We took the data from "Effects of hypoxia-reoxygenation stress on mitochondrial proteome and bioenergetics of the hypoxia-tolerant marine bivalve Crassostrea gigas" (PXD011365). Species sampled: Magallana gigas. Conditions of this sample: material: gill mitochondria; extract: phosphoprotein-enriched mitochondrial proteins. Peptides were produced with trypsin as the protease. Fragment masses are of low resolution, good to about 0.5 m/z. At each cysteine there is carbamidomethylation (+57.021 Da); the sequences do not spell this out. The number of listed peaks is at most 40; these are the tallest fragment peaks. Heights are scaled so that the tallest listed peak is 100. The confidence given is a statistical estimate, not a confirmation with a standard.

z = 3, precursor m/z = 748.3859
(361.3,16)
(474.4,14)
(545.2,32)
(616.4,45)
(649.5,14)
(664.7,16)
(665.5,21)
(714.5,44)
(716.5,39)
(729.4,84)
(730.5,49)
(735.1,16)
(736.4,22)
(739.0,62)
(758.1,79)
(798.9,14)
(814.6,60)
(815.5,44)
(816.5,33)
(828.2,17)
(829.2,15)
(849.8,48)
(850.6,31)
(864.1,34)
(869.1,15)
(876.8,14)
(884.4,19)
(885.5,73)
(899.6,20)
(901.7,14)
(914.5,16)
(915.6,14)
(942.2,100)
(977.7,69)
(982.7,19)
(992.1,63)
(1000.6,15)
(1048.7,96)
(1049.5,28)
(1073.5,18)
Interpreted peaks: 361.3: y3, 474.4: y4, 545.2: y5, 616.4: y6, 729.4: y7, 730.5: y7 isotope, 758.1: b15(2+), 814.6: b16(2+), 828.2: y8, 849.8: b17(2+), 884.4: b9, 885.5: b18(2+), 901.7: y17(2+), 942.2: b19(2+), 977.7: b20(2+)
Potential peptides: {"EGAAINQSLSCLGNVIAALADR": "90%"}
Modifications: only the fixed ones
Error: -0.8 ppm
Explained intensity: 50%
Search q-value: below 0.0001
Measured neutral mass: 2242.136 Da
Stretches of unproven order: E1-I5, N6-L9, S10-N14, D21-R22